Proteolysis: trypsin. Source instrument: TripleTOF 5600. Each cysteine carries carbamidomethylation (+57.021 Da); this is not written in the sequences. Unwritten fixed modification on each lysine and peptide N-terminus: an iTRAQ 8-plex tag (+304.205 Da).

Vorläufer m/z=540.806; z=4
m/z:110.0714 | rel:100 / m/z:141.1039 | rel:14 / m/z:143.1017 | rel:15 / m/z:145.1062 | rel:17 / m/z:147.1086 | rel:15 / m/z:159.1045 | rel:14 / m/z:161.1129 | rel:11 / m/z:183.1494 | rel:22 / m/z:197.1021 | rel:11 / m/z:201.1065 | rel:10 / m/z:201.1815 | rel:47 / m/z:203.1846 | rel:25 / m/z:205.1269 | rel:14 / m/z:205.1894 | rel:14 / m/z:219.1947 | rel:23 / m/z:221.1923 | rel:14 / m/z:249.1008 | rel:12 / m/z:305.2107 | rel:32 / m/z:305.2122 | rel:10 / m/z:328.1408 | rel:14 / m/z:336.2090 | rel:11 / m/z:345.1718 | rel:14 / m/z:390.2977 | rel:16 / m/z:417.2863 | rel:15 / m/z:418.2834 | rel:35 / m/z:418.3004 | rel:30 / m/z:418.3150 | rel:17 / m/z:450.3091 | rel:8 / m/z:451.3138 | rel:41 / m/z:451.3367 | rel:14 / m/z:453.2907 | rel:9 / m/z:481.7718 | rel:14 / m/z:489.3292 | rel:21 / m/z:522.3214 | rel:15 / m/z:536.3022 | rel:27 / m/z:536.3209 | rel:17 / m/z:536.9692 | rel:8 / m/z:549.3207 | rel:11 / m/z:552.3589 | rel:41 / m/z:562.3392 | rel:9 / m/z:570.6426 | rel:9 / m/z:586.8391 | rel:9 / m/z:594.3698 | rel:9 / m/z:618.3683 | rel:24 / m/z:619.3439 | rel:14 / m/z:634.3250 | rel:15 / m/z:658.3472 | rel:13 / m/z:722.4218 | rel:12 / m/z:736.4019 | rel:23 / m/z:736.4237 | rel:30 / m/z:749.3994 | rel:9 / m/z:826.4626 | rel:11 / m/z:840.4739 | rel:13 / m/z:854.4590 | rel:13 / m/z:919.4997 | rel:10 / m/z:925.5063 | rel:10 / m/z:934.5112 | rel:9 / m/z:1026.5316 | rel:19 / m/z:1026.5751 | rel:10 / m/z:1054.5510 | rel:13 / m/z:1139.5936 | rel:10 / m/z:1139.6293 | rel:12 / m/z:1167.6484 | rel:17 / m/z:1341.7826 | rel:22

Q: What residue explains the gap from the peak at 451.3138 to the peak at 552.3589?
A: With a residue mass of 101.0477, threonine (T) matches the gap of 101.0451.

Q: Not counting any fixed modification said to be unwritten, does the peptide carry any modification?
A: Negative.

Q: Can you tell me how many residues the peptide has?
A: Its length is 14 residues.

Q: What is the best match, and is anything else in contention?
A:
1) IAEMGRPILGEHTK, probability 99%

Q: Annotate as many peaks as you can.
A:
Imm-H 110.0714
whole tag 305.2107
y3-H2O++ 336.2090
a1 390.2977
b1 418.3004
y1 451.3138
b6++ 481.7718
b2 489.3292
precursor-H2O++++ 536.3209
b12+++ 536.9692
y2 552.3589
b13+++ 570.6426
b8++ 586.8391
b3 618.3683
b11++ 736.4237
b4 749.3994

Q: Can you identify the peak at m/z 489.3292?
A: Peak at m/z 489.3292, assigned b2: the first 2 residues (IA), charge 1+.